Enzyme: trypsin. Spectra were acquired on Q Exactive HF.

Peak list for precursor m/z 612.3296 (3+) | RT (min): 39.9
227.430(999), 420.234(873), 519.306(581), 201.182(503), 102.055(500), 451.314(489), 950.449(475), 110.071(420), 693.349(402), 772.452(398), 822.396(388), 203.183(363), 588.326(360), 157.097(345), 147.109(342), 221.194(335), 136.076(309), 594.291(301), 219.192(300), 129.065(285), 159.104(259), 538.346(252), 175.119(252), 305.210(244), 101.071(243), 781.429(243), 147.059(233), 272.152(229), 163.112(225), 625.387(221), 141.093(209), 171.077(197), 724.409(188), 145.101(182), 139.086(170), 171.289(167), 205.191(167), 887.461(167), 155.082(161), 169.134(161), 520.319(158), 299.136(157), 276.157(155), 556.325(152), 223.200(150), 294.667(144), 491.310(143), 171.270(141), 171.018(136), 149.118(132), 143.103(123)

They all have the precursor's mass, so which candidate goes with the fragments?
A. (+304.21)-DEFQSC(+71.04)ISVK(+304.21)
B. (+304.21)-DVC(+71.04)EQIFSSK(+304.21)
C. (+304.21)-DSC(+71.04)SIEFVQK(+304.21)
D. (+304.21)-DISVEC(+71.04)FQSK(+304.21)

Option B: (+304.21)-DVC(+71.04)EQIFSSK(+304.21).

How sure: 0.90
Interpreted peaks: y1+ (451.314) | y2+ (538.346) | y3+ (625.387) | y4+ (772.452) | b1+ (420.234) | b2+ (519.306) | b3+ (693.349) | b4+ (822.396) | b5+ (950.449) | a2+ (491.310) | immonium Q (101.071) | immonium E (102.055) | intact tag (305.210)